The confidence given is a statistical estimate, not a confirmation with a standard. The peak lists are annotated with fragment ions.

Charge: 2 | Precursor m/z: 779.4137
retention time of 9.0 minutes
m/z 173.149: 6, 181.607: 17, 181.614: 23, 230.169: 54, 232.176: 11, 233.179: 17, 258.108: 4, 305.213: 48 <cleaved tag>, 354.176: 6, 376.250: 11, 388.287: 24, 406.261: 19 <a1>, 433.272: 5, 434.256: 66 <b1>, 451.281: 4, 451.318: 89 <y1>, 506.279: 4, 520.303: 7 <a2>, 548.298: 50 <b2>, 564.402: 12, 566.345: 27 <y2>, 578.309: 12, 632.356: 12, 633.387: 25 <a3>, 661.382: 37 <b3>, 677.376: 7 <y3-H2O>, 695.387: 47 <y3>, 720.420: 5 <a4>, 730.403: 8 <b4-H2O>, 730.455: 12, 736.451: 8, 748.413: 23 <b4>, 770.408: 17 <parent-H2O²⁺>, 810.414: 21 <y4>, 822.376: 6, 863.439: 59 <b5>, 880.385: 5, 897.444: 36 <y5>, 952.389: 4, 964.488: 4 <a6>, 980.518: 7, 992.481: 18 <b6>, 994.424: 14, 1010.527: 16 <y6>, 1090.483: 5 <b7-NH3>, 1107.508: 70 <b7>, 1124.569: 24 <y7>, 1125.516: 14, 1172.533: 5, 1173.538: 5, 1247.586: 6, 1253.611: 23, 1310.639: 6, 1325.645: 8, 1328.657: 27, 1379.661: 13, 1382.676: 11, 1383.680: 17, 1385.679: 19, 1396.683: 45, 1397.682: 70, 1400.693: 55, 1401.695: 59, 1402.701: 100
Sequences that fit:
1. (tmtpro)-ENLSDEDK(tmtpro) [0.99]
Modifications: a TMTpro tag on the N-terminus and a TMTpro tag on K8
Formula: C53[13C]14H110N12[15N]4O25
Monoisotopic mass: 1556.8179 Da
Bonds covered: 7 of 7
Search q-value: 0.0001
Protein: Plastin-1 (PLS1, Q14651)
Position in protein: 573-580
Organism: Homo sapiens
Residues the ladder does not order: none

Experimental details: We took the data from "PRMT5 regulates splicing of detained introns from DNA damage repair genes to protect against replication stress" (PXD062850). Species: Homo sapiens. Conditions of this sample: material: Merkel cell carcinoma cells. Enzyme used for proteolysis: trypsin. Acquired on Orbitrap Eclipse with HCD.